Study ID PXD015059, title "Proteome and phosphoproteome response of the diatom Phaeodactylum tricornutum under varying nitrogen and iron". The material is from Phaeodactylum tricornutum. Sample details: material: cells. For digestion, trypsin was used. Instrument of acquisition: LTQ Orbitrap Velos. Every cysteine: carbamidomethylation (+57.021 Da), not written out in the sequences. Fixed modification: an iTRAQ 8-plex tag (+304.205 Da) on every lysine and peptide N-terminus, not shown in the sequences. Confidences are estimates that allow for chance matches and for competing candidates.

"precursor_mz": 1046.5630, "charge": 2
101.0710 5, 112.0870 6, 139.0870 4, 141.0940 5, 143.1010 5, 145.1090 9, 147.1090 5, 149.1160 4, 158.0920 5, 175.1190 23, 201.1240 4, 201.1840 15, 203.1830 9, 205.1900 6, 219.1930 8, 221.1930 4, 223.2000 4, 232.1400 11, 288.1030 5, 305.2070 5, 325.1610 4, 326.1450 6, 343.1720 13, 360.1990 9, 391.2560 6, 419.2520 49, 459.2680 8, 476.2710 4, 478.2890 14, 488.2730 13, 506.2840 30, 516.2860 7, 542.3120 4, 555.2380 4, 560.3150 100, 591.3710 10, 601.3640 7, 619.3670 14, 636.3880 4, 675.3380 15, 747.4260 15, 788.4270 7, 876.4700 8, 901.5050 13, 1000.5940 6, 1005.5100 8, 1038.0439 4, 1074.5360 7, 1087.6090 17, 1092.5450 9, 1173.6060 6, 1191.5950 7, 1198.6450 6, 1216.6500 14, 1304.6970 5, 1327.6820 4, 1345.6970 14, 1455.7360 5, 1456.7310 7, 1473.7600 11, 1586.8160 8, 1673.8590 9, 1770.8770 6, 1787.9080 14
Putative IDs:
  NSLQEESVLIDTVQGR (confident)
Precursor mass error: -0.0 ppm
Explained intensity: 80%
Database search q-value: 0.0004
Protein's organism: Phaeodactylum tricornutum
Neutral mass: 2091.111 Da
Residues the ladder does not order: none
Peak identities: 101.0710 imm Q, 112.0870 imm R-NH3, 158.0920 y1-NH3, 175.1190 y1, 201.1240 int. SL, 232.1400 y2, 343.1720 y3-NH3, 360.1990 y3, 391.2560 a1, 419.2520 b1, 459.2680 y4, 478.2890 a2, 488.2730 b2-H2O, 506.2840 b2, 542.3120 y5-H2O, 560.3150 y5, 591.3710 a3, 601.3640 b3-H2O, 619.3670 b3, 675.3380 y6, 747.4260 b4, 788.4270 y7, 876.4700 b5, 901.5050 y8, 1000.5940 y9, 1005.5100 b6, 1038.0439 p-NH3++, 1074.5360 b7-H2O, 1087.6090 y10, 1092.5450 b7, 1173.6060 b8-H2O, 1191.5950 b8, 1198.6450 y11-H2O, 1216.6500 y11, 1304.6970 b9, 1327.6820 y12-H2O, 1345.6970 y12, 1455.7360 y13-H2O, 1456.7310 y13-NH3, 1473.7600 y13, 1586.8160 y14, 1673.8590 y15